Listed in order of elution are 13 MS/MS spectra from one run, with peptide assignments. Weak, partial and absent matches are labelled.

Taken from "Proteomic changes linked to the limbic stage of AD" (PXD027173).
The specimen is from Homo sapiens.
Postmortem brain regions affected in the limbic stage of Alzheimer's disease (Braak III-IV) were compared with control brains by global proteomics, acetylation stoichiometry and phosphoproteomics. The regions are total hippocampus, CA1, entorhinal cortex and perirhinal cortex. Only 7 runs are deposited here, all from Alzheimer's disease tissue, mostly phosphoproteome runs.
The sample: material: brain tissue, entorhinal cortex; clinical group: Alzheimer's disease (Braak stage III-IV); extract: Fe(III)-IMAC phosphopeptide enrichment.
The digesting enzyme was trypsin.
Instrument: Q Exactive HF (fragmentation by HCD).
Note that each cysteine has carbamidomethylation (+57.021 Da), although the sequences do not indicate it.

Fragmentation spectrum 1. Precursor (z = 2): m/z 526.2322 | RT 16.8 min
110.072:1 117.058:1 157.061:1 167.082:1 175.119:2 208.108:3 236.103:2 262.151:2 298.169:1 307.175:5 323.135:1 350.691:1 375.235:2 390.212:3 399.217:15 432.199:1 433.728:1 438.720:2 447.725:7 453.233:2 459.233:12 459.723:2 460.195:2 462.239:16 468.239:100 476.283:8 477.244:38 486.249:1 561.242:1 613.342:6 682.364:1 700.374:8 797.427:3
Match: SS(+79.97)PSHTISR
Est. probability: 90%
Could also be: S(+79.97)SPSHTISR, 5%
Marked peaks, assuming the first: p-H3PO4^2 477.244; y7^2 399.217; y4 476.283; y6 700.374; y5 613.342; y5^2 307.175; y7 797.427; y7-H2O^2 390.212; y3 375.235; y1 175.119; y2 262.151; y8-H3PO4^2 433.728; imm H 110.072; y5-H2O^2 298.169; y6-H2O 682.364; b2-H3PO4 157.061; y6^2 350.691

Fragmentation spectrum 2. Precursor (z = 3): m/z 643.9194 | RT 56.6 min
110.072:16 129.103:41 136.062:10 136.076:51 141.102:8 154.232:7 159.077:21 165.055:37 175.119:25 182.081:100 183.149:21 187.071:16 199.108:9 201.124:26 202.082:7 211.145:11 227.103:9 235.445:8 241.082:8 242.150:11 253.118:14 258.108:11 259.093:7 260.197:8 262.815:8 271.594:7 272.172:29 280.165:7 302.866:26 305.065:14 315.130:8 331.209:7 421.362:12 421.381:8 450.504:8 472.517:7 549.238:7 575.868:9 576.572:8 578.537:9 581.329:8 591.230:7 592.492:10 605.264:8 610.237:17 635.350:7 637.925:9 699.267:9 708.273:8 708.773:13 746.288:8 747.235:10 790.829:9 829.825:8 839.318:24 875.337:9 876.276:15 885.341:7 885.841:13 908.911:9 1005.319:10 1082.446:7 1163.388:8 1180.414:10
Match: HS(+79.97)PTEDEESAKAEADAY
Est. probability: 98%
Marked peaks: y1 182.081; imm Y 136.076; b15^2 839.318; imm H 110.072; b7 876.276; b2 305.065; y2 253.118; internal-ADA 258.108; b6 747.235; b8 1005.319; b13^2 746.288; b10 1163.388

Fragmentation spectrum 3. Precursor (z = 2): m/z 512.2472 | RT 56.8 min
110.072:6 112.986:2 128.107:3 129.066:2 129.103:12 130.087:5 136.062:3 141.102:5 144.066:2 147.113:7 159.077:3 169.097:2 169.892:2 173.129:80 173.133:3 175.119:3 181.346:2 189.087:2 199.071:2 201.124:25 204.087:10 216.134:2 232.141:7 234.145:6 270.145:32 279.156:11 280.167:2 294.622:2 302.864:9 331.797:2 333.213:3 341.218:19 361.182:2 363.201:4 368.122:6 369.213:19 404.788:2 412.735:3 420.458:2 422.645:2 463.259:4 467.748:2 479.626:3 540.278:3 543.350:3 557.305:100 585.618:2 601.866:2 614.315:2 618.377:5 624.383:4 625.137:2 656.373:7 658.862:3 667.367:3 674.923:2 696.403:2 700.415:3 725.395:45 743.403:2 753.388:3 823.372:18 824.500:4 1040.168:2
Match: TVS(+79.97)VPVEGR
Est. probability: 99%
Marked peaks: y5 557.305; a2 173.129; y7-H3PO4 725.395; b3-H3PO4 270.145; b2 201.124; b4-H3PO4 369.213; y7 823.372; y5^2 279.156; y2 232.141; y6 656.373; b3 368.122; p-H3PO4^2 463.259; y7-H3PO4^2 363.201; y8-H3PO4^2 412.735; y1 175.119; y5-NH3 540.278; y3 361.182

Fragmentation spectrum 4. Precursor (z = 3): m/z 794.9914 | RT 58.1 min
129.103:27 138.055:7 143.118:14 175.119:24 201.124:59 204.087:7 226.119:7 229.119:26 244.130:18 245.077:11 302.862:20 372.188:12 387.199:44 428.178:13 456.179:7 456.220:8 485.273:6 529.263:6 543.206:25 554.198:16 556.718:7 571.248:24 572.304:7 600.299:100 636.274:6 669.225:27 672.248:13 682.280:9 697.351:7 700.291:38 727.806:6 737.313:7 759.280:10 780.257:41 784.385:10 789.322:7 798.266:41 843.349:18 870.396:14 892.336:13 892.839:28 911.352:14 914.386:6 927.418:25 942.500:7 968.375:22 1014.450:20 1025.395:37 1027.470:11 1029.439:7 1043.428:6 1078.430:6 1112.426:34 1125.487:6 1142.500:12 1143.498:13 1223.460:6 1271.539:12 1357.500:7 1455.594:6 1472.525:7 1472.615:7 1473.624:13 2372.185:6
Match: DLN(+0.98)KGAPSQDDESGGIEDS(+79.97)PDR
Est. probability: 90%
Marked peaks: b6 600.299; a2 201.124; y3 387.199; y6-H2O 780.257; y6 798.266; y6-H3PO4 700.291; y9 1025.395; y10 1112.426; y5 669.225; b2 229.119; y9-H3PO4 927.418; internal-PSQDD 543.206; y5-H3PO4 571.248; y1 175.119; y8 968.375; y10-H3PO4 1014.450; internal-N(+0.98)K 244.130; y16-H3PO4^2 843.349; y4 554.198; y8-H3PO4 870.396; y7 911.352; internal-PSQD 428.178; internal-PSQDDE 672.248; y11-H3PO4 1143.498; y16^2 892.336; internal-N(+0.98)KGA 372.188; b12 1271.539; b11 1142.500; internal-DE 245.077; b10 1027.470; b8 784.385; y4-H3PO4 456.220; a6 572.304; y7^2 456.179; p-NH3^3 789.322; internal-GAP 226.119; y10^2 556.718; b7 697.351; b15 1472.615; b12^2 636.274; b5 529.263; b15-NH3 1455.594; b15-H2O^2 727.806; y11-H2O 1223.460

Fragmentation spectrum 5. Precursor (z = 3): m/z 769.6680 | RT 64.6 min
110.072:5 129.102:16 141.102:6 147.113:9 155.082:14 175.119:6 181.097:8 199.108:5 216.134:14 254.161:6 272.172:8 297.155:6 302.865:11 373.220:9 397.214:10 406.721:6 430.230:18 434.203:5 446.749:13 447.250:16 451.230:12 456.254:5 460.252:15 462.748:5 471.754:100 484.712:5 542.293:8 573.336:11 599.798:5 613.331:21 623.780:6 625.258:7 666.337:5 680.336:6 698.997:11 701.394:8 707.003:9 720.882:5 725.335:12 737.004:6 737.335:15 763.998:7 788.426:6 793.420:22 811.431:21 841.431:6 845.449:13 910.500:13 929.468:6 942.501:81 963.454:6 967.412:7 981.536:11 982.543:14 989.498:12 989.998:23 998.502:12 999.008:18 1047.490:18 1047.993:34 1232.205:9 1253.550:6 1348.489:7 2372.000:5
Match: SKSPAS(+79.97)T(+79.97)SSVN(+0.98)GTPGSQLSTPR
Est. probability: 80%
Marked peaks: y9^2 471.754; y9 942.501; internal-QLST 430.230; y4 460.252; b2 216.134; y8 845.449; y5 573.336; y3 373.220; y2 272.172; y6 701.394; p-NH3^3 763.998; p-H3PO4^3 737.004; y1 175.119; y2-H2O 254.161; y7 788.426; b2-NH3 199.108; y9-H2O^2 462.748

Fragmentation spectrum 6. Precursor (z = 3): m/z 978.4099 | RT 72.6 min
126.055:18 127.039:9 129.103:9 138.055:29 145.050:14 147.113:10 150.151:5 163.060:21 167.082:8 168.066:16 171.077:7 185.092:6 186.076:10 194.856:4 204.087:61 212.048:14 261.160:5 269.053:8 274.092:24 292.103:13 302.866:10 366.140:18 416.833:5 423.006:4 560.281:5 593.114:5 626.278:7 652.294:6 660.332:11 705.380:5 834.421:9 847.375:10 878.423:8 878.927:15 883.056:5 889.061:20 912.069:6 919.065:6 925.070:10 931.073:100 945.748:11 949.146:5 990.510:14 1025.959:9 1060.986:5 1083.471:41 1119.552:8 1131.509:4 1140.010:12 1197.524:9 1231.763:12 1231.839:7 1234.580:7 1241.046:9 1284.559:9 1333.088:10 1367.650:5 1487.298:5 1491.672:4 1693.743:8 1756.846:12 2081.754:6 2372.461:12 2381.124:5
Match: T(+79.97)SPSSDLN(+0.98)GNSVSDEQDEGVESDDLKK
Est. probability: 90%
Marked peaks: y20^2 1083.471; y25^3 889.061; y9 990.510; y21^2 1140.010; p-H3PO4^3 945.748; y1 147.113; y25^2 1333.088; y15^2 847.375; y24^2 1284.559; y7 834.421; y23^2 1241.046; y19^2 1025.959; y22^2 1197.524; y1-H2O 129.103; b2 269.053; y10 1119.552; y15 1693.743; y11 1234.580; b2-H3PO4 171.077; y10^2 560.281; y6 705.380; y13 1491.672; y21-NH3^2 1131.509

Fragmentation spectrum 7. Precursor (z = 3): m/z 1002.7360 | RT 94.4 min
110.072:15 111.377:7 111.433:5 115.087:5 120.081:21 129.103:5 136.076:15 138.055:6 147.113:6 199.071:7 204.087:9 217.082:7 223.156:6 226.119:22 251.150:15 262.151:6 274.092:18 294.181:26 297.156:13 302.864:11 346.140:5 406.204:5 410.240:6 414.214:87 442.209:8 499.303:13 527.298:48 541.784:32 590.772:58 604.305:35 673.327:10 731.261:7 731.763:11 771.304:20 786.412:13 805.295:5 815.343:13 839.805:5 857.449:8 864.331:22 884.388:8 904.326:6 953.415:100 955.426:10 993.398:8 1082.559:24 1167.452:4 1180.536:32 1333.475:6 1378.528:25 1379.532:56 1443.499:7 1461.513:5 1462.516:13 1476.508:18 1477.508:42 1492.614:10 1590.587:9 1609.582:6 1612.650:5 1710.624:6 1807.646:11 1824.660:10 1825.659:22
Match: ESYSDSM(+15.99)HSYEEFSEPQALS(+79.97)PTGSSR via the M+2 peak
Est. probability: 90%
Marked peaks: y11^2 590.772; y6 604.305; y11 1180.536; y11-H3PO4^2 541.784; y11-H3PO4 1082.559; b15+i 1825.659; imm F 120.081; y7 771.304; imm Y 136.076; imm H 110.072; internal-PQA 297.156; b12+i 1462.516; y8-H3PO4 786.412; b12^2+i 731.763; y7-H3PO4 673.327; y9 955.426; b15 1824.660; y9-H3PO4 857.449; y8 884.388; b2-H2O 199.071; b12-H2O 1443.499; b2 217.082; b12^2 731.261; y2 262.151; internal-PQAL 410.240; y4 406.204; b12 1461.513

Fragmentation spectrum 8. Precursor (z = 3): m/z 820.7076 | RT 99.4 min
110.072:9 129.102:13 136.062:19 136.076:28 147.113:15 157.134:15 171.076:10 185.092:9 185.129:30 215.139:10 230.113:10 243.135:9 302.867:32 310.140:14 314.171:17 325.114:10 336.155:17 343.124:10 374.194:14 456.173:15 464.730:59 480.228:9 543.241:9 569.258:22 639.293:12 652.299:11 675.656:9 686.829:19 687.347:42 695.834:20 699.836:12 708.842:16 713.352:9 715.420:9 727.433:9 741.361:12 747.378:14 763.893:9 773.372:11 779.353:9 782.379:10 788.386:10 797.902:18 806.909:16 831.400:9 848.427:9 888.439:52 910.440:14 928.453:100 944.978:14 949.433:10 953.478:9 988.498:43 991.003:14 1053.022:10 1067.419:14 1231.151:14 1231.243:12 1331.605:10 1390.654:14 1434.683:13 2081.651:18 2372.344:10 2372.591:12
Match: TS(+79.97)SESIYSRPGSSIPGSPGHTIY
Est. probability: 55%
Could also be: T(+79.97)SSESIYSRPGSSIPGSPGHTIY, 30%; TSS(+79.97)ESIYSRPGSSIPGSPGHTIY, 5%
Marked peaks, assuming the first: y9 928.453; y9^2 464.730; y17^2 888.439; y19^2 988.498; y6 687.347; imm Y 136.076; y16-H2O^2 797.902; y16^2 806.909; y9-H2O 910.440; y18^2 944.978; b14-H3PO4 1434.683; y20^2 1053.022; b2-H3PO4 171.076; internal-TI 215.139; y8 831.400; internal-SP 185.092; imm H 110.072

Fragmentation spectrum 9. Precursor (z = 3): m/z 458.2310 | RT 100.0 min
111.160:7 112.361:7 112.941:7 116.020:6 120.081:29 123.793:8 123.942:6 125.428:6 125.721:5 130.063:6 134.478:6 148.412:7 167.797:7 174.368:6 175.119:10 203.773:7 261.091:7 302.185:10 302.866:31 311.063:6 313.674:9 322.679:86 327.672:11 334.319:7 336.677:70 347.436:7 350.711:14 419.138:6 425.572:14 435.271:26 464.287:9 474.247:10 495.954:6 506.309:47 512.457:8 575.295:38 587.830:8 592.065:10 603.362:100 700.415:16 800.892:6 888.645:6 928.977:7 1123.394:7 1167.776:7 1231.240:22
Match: TSRFT(+79.97)PPAFIR
Est. probability: 35%
Could also be: TS(+79.97)RFTPPAFIR, 30%; T(+79.97)SRFTPPAFIR, 30%
Marked peaks, assuming the first: y5 603.362; b6-H3PO4^2 336.677; y4 506.309; b5-H3PO4 575.295; imm F 120.081; y3 435.271; y6 700.415; p-H3PO4^3 425.572; y6^2 350.711; y1 175.119; b4-H2O 474.247; y5^2 302.185

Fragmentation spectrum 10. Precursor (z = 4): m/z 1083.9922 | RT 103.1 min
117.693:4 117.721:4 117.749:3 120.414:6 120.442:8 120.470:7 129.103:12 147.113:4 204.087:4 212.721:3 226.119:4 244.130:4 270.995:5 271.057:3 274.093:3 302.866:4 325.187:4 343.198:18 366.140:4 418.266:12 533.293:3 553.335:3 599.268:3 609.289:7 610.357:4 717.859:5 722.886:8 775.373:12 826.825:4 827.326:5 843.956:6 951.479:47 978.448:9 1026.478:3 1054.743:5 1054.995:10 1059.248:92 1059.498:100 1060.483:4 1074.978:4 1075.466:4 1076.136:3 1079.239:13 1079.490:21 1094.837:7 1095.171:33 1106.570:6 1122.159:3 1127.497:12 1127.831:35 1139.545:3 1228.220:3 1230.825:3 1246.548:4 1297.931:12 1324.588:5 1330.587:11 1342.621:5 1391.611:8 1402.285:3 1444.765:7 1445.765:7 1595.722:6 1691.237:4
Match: KDVPLGPEDPKEEDGSFDYS(+79.97)DEDNKPLQGSQTSLDGTIK via the M+2 peak
Est. probability: 75%
Could also be: KDVPLGPEDPKEEDGSFDY(+79.97)SDEDNKPLQGSQTSLDGTIK via the M+2 peak, 15%
Marked peaks, assuming the first: b9 951.479; y30^3+i 1127.831; p-NH3^4+i 1079.490; b3 343.198; p-NH3^4 1079.239; y1-H2O 129.103; b14^2 775.373; y30^3 1127.497; y4 418.266; b18^2 978.448; y14^2 722.886; y25^2 1391.611; y14+i 1445.765; y14 1444.765; internal-PLGPED 609.289; y11 1106.570; y16^2 843.956; y25-H3PO4^2 1342.621; b13^2 717.859; b2 244.130; b6 610.357; b3-H2O 325.187; b2-H2O 226.119; y1 147.113; y21-H3PO4^2 1139.545; y5 533.293; b5 553.335; internal-PKEED 599.268

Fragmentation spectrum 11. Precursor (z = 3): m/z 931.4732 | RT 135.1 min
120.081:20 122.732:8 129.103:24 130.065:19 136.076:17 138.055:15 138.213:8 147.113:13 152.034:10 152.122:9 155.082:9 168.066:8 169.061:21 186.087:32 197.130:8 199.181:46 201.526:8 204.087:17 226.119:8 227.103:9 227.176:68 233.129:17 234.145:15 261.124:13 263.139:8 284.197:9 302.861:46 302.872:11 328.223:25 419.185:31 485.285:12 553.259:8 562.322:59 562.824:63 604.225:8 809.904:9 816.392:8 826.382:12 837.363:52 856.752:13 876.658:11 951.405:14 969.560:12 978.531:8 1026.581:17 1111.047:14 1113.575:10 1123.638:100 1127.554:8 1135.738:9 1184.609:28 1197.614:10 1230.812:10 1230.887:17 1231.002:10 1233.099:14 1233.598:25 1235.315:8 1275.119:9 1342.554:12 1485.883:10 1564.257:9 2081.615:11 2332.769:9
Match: ILTPDSSFSKS(+79.97)PESLPGPALEDIAIK
Est. probability: 35%
Could also be: ILTPDSSFSKSPES(+79.97)LPGPALEDIAIK, 5%; ILTPDS(+79.97)SFSKSPESLPGPALEDIAIK, 5%; ILTPDSS(+79.97)FSKSPESLPGPALEDIAIK, 5%
Marked peaks, assuming the first: y11 1123.638; b2 227.176; y11^2+i 562.824; y11^2 562.322; a2 199.181; b3 328.223; y23^2+i 1233.598; y1-H2O 129.103; imm F 120.081; y10 1026.581; y23^2 1233.099; y1 147.113; y9^2 485.285; y9 969.560; b15-H2O^2 826.382; y24-NH3^2 1275.119; internal-GPA 226.119

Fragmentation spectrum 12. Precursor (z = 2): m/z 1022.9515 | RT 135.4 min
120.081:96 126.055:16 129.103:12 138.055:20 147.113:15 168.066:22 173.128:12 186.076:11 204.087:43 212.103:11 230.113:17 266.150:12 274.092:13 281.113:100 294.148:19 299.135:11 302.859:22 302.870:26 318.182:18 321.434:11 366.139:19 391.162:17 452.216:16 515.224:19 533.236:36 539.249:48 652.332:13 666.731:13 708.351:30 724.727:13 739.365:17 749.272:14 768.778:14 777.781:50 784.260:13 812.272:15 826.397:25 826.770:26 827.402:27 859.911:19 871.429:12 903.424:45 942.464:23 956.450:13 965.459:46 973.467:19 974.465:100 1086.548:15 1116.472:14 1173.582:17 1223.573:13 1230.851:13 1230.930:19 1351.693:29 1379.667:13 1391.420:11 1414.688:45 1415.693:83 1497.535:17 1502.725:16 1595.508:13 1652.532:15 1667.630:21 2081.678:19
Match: AASFSS(+79.97)PGSSLFSSLSSAM(+15.99)K
Est. probability: 65%
Could also be: AASFS(+79.97)SPGSSLFSSLSSAM(+15.99)K, 35%
Marked peaks, assuming the first: b11-H3PO4 974.465; imm F 120.081; y5 539.249; y14 1414.688; b6-H3PO4 533.236; y8+i 827.402; y8 826.397; y9 973.467; y2 294.148; y7 739.365; y11 1173.582; b3 230.113; y4 452.216; y10 1086.548; y1 147.113; y6 652.332; y1-H2O 129.103; b3-H2O 212.103

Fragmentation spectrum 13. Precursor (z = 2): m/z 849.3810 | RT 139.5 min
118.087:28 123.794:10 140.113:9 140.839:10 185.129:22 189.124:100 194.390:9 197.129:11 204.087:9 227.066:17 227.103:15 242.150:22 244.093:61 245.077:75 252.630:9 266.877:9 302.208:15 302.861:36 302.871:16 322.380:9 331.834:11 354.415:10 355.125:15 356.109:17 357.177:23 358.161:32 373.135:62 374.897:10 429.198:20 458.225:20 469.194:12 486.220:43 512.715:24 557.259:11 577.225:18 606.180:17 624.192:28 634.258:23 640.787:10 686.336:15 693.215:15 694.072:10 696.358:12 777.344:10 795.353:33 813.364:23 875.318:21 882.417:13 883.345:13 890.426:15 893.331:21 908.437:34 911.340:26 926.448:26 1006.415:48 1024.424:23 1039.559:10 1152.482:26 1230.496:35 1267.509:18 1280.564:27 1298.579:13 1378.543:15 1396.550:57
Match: ETS(+79.97)PESSLIQDEIAV
Est. probability: 85%
Could also be: ET(+79.97)SPESSLIQDEIAV, 15%
Marked peaks, assuming the first: y2 189.124; internal-QDE 373.135; b12 1396.550; b9-H2O 1006.415; internal-IQDE 486.220; internal-DEI 358.161; y1 118.087; b5 624.192; b9-H3PO4 926.448; b10 1152.482; b8 911.340; b9 1024.424; internal-IQD 357.177; b8-H3PO4 813.364; b8-H2O 893.331; internal-DEIA 429.198; b11 1267.509; b5-H2O 606.180; internal-QDE-H2O 355.125; b12-H2O 1378.543; b6-H2O 693.215; y3 302.208; b12-H3PO4 1298.579; a8 883.345